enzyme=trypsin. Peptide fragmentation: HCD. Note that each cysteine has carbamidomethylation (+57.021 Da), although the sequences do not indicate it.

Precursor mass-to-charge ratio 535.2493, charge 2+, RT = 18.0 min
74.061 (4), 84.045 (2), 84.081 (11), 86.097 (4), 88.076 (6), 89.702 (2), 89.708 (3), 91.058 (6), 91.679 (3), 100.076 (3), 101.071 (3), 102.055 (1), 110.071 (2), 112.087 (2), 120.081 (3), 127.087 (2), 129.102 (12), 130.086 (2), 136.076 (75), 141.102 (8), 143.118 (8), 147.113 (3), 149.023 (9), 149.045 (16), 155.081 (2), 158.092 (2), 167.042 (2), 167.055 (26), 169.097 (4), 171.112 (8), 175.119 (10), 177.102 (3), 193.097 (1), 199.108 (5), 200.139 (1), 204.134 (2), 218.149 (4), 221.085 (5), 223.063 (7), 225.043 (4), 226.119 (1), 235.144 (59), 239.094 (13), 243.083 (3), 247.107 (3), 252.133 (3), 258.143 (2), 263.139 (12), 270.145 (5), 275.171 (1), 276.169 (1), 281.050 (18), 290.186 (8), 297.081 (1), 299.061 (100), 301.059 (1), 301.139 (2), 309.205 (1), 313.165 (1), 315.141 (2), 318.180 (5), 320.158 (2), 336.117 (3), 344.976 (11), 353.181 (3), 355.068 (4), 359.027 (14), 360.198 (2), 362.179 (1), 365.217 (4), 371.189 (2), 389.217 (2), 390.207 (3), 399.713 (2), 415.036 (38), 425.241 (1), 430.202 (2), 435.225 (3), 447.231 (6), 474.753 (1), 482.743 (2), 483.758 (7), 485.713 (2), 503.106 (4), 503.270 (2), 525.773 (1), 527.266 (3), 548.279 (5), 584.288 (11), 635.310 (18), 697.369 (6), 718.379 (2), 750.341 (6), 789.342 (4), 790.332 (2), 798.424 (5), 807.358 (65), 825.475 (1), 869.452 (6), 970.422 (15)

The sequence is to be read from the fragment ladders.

The precursor sits at m/z 535.2493 with charge 2+, so the neutral mass is 1068.484 Da.

The y series is read from the C-terminus and starts from water plus a proton (19.018):
y1 175.119: +156.101 = R
y3 360.198: +185.079 = a gap consistent with A + N, or G + Q
y4 447.231: +87.033 = S
y5 548.279: +101.048 = T
y6 635.310: +87.031 = S
y7 750.341: +115.031 = D
y8 807.358: +57.017 = G
y9 970.422: +163.064 = Y
Final y -> MH+: 99.07 = V

b fragments, read from the N-terminus, starting with one proton (1.007):
b2 263.139: +262.132 = a gap consistent with V + Y
b3 320.158: +57.019 = G

The steps fix VYGDSTS[185.079 Da]R, where a mass stands for residues that they leave open.

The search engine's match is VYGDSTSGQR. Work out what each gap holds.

185.079 = GQ (calculated 185.080)
The peptide's calculated mass is 1068.484 Da.

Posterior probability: 99%
Peak identities: imm. T at 74.061, imm. Q-NH3 at 84.045, imm. Q at 101.071, imm. R-NH3 at 112.087, imm. Y at 136.076, y1-NH3 at 158.092, y1 at 175.119, a2 at 235.144, b2 at 263.139, b3 at 320.158, internal YGD at 336.117, y3 at 360.198, y4-NH3 at 430.202, y4 at 447.231, y9^2 at 485.713, y5 at 548.279, y6 at 635.310, y7 at 750.341, y8-H2O at 789.342, y8-NH3 at 790.332, y8 at 807.358, y9 at 970.422